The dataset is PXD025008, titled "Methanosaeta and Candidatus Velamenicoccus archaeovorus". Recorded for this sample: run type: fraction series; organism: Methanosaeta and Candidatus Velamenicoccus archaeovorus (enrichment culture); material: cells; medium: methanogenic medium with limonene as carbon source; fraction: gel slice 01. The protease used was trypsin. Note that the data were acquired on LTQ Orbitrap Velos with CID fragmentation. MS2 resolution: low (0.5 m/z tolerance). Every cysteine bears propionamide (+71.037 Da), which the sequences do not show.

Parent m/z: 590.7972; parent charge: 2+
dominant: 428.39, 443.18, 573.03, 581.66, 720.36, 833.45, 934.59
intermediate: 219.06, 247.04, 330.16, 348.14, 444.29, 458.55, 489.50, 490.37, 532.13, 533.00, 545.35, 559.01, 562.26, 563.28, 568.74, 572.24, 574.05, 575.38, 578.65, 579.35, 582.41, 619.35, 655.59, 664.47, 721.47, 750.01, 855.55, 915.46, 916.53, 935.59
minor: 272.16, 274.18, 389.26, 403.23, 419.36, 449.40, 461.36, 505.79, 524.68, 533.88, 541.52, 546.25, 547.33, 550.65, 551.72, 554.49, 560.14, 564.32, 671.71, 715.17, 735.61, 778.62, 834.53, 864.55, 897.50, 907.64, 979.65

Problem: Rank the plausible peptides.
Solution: M(ox)VTITSEEVR (99%)

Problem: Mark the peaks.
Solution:
mz,ion
274.18,y2
403.23,y3
532.13,y4
619.35,y5
720.36,y6
833.45,y7
934.59,y8
247.04,b2
348.14,b3
461.36,b4
562.26,b5
330.16,b3-H2O
443.18,b4-H2O
219.06,a2
581.66,parent-H2O^2
444.29,b4-H2O isotope
563.28,b5 isotope
721.47,y6 isotope
834.53,y7 isotope
935.59,y8 isotope

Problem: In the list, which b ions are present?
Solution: b2, b3, b4 and b5.

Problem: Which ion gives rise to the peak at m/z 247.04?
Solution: Peak m/z 247.04 -> b2: the first 2 residues (MV), charge 1+.

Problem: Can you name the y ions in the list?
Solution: y2, y3, y4, y5, y6, y7 and y8.